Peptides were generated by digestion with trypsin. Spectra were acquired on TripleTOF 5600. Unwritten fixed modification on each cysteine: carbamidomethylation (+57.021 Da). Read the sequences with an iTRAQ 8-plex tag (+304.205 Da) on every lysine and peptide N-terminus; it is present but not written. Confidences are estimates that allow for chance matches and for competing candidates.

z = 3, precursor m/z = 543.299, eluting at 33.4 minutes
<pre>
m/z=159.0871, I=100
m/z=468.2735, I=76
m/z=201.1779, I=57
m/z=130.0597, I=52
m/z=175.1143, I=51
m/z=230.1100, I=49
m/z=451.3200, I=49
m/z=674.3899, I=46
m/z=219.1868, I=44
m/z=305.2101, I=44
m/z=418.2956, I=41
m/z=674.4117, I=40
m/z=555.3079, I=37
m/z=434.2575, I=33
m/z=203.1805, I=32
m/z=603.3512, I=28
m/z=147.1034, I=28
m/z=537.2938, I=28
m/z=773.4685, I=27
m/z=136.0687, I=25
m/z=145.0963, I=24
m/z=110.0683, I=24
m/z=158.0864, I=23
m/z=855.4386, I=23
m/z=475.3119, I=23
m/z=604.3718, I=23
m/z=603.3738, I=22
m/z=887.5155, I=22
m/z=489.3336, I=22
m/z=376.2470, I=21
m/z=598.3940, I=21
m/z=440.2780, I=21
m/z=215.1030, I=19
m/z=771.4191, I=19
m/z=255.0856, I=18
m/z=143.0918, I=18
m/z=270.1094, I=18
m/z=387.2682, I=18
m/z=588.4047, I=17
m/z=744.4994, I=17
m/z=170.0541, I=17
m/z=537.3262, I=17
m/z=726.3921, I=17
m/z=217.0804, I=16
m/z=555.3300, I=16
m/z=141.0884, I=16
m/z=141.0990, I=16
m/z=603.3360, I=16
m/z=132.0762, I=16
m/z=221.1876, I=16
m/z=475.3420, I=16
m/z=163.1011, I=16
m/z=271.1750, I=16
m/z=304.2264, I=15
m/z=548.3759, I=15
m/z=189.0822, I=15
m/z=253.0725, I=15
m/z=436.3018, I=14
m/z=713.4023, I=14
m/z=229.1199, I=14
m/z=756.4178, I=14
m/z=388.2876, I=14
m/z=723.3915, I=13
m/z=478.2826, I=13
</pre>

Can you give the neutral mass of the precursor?
Neutral mass = 3 × (m/z − 1.00728) = 1626.875 Da.

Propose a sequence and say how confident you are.
1) YSWNVASEVLR (confident, 99%)

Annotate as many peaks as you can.
468.27: b1
674.39: y6
555.31: b2
603.35: y5
537.29: y9++
773.47: y7
855.44: b4
887.52: y8
440.28: a1
387.27: y3
271.18: y2-NH3
713.40: a3
756.42: y7-NH3
723.39: b3-H2O

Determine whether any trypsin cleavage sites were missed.
No missed cleavages.

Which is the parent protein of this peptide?
Cytochrome P450 (Ahy_B03g063397, A0A444ZX22), residues 409 to 419; it is shared, with other genes numbering 1.